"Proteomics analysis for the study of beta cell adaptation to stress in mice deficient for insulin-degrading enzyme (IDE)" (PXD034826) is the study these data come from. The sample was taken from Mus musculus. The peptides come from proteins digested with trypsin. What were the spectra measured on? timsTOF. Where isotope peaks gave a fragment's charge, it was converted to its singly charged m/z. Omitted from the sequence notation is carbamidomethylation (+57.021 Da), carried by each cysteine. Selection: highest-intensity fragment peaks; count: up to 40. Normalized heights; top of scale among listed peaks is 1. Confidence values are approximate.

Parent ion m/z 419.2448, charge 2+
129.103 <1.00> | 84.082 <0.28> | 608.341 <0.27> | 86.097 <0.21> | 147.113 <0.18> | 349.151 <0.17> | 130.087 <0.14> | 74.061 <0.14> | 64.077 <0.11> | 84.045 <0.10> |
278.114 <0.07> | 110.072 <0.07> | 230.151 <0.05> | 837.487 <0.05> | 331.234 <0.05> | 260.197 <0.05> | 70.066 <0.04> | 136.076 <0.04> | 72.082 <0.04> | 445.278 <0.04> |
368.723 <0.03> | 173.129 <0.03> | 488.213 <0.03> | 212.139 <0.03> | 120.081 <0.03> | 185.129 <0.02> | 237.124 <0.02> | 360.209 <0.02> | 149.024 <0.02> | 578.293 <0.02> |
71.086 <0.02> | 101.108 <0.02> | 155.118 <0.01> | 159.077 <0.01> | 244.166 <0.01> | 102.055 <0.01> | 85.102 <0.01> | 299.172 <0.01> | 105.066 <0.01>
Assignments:
a1: 74.061
imm K-NH3: 84.082
imm L/I: 86.097
imm K: 101.108
y1-H2O: 129.103
y1-NH3: 130.087
imm Y: 136.076
y1: 147.113
b2-H2O: 212.139
b2: 230.151
y2: 260.197
internal-NAL: 299.172
y3: 331.234
internal-YNA: 349.151
y6-NH3²⁺: 360.209
y6²⁺: 368.723
y4: 445.278
b5: 578.293
y5: 608.341
precursor: 837.487
Best hit: TKYNALK
Probability: 99%
Modifications: none | Monoisotopic mass: 836.4756 Da | Intensity explained: 81% | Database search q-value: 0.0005 | Neutral mass: 836.475 Da | Order not shown by the fragments: none